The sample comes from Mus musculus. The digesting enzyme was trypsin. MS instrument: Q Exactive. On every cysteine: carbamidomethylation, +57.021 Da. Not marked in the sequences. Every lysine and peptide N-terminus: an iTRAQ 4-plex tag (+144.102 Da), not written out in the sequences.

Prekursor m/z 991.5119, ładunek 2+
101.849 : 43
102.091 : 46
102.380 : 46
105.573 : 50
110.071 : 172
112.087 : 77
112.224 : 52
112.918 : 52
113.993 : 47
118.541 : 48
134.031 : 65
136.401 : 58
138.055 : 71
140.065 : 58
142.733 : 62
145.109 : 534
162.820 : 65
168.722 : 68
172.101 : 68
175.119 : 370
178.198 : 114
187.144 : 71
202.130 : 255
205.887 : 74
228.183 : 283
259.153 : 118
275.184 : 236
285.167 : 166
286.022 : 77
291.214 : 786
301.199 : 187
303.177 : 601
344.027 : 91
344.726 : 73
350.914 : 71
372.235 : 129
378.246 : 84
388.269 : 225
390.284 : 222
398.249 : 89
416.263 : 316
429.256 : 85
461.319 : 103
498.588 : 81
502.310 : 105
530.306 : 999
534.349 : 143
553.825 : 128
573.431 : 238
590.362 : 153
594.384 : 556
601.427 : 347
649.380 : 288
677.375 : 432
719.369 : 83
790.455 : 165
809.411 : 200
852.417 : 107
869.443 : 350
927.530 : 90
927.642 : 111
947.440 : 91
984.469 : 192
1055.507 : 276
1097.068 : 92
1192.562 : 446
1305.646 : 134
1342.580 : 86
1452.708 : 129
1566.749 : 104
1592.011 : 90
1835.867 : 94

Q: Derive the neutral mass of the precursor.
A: Using (m/z − 1.00728) × 2, the mass is 1981.009 Da.

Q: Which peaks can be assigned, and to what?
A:
  110.071 imm H
  112.087 imm R-17
  145.109 whole tag
  175.119 y(1)
  202.130 b(1)
  275.184 a(2)
  285.167 b(2)-18
  303.177 b(2)
  388.269 a(3)
  398.249 b(3)-18
  416.263 b(3)
  502.310 a(4)
  530.306 b(4)
  594.384 y(3)
  649.380 a(5)
  677.375 b(5)
  790.455 b(6)
  852.417 y(5)-17
  869.443 y(5)
  984.469 y(6)
  1055.507 y(7)
  1192.562 y(8)
  1305.646 y(9)
  1452.708 y(10)
  1566.749 y(11)

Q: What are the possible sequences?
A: {"GTINFLHADCDKFR": "99%"}

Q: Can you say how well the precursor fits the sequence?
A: From the calculated m/z, 991.5115, an error of +0.5 ppm follows.

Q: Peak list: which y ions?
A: y1, y3, y5, y6, y7, y8, y9, y10 and y11.

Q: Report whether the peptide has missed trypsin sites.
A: 1 skipped, after K12.